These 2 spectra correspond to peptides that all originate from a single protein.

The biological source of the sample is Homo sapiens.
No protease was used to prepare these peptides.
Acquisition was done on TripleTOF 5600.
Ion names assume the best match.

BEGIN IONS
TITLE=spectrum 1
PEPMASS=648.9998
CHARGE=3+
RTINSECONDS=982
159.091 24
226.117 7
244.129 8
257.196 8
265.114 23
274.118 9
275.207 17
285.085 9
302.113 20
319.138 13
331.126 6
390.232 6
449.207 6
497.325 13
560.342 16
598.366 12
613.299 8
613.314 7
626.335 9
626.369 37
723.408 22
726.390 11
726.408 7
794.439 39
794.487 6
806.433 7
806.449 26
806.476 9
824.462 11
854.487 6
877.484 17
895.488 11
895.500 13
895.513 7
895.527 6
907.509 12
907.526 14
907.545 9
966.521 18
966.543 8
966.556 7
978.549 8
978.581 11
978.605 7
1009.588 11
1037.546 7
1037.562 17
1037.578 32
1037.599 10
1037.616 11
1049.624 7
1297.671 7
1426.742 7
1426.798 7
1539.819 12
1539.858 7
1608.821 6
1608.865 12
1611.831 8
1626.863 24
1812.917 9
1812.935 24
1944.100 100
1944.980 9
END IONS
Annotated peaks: [(319.138, "y2 +WN"), (613.299, "b5"), (726.390, "b6 +L"), (854.487, "b7 +K"), (1297.671, "b11"), (1426.742, "b12 +E"), (1539.819, "b13 +L"), (1626.863, "b14 +S"), (1812.917, "b15 +W"), (302.113, "y2-NH3"), (1608.821, "b14-H2O"), (1944.980, "parent"), (159.091, "imm W")]
Best hit: AEQQRLKSQDLELSWN - very high

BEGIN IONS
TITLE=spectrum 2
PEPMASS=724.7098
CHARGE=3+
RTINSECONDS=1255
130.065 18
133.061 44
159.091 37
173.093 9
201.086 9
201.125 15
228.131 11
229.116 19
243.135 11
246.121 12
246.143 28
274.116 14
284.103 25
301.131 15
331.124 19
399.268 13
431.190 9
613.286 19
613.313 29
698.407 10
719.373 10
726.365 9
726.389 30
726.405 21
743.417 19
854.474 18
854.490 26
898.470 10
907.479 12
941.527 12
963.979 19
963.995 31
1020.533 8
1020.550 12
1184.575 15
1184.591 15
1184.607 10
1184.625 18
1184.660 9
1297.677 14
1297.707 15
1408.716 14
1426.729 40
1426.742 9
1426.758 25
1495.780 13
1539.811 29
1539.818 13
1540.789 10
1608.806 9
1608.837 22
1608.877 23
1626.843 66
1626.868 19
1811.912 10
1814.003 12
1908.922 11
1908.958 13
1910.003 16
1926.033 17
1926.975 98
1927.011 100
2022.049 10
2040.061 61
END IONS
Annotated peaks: [(133.061, "y1 +N"), (246.143, "y2 +L"), (201.086, "b2 +AE"), (613.313, "b5 +QQR"), (726.389, "b6 +L"), (854.490, "b7 +K"), (941.527, "b8 +S"), (1184.607, "b10 +QD"), (1297.677, "b11 +L"), (1426.729, "b12 +E"), (1539.811, "b13 +L"), (1626.843, "b14 +S"), (1926.975, "b16 +WN"), (963.995, "b16++"), (2040.061, "b17 +L"), (1020.533, "b17++"), (229.116, "y2-NH3"), (1408.716, "b12-H2O"), (1608.837, "b14-H2O"), (898.470, "b15-NH3++"), (1908.958, "b16-H2O"), (2022.049, "b17-H2O"), (173.093, "a2"), (201.125, "int(LS)"), (243.135, "int(LE)"), (301.131, "int(WN)"), (331.124, "int(SQD)"), (159.091, "imm W")]
Best hit: AEQQRLKSQDLELSWNLN - very high

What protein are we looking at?
Low affinity immunoglobulin epsilon Fc receptor (FCER2, P06734).

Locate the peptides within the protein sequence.
AEQQRLKSQDLELSWN (97-112), AEQQRLKSQDLELSWNLN (97-114).

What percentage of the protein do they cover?
They cover 18 of 321 residues (6%).